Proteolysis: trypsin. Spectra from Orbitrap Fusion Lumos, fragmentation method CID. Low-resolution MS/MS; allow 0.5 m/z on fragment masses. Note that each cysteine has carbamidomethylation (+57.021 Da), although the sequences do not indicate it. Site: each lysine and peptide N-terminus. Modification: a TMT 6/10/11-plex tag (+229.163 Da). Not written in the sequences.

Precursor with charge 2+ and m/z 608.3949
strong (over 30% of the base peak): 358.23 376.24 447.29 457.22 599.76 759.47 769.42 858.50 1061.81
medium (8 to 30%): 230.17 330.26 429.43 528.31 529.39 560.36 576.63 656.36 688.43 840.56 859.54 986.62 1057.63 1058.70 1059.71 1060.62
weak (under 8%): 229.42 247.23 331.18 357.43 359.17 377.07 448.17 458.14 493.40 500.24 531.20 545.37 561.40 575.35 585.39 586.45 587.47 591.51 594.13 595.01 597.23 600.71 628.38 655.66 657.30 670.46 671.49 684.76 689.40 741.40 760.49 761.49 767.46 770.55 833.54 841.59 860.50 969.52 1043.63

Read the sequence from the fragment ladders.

The precursor's neutral mass is 1214.775 Da, given m/z 608.3949 and charge 2+.

Take water plus a proton (19.018) as the start and read the y series from the C-terminus:
y1 376.24: +357.22 = K(+229.16)
y2 447.29: +71.05 = A
y3 560.36: +113.07 = L/I
y4 688.43: +128.07 = Q
y5 759.47: +71.04 = A
y6 858.50: +99.03 = V
Mass difference, last y ion to MH+: 357.28 = Q with the terminal +229.16

b series from the N-terminal end, starting value H+ (1.007):
b1 358.23: +357.22 = Q with the terminal +229.16
b2 457.22: +98.99 = V
b3 528.31: +71.09 = A
b4 656.36: +128.05 = Q
b5 769.42: +113.06 = L/I
b6 840.56: +71.14 = A
From the last b ion to the whole peptide (MH+, less water): 357.21 = K(+229.16)

Match: QVAQLAK, calculated mass 1214.775 Da. Telling L from I takes more than these masses.

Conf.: firm, 99%
Fragment assignments:
330.26,a(1)
358.23,b(1)
376.24,y(1)
377.07,y(1) isotope
447.29,y(2)
448.17,y(2) isotope
457.22,b(2)
458.14,b(2) isotope
500.24,a(3)
528.31,b(3)
560.36,y(3)
561.40,y(3) isotope
599.76,p-H2O(2+)
628.38,a(4)
656.36,b(4)
657.30,b(4) isotope
670.46,y(4)-H2O
671.49,y(4)-NH3
688.43,y(4)
689.40,y(4) isotope
759.47,y(5)
760.49,y(5) isotope
769.42,b(5)
770.55,b(5) isotope
840.56,b(6)
858.50,y(6)
859.54,y(6) isotope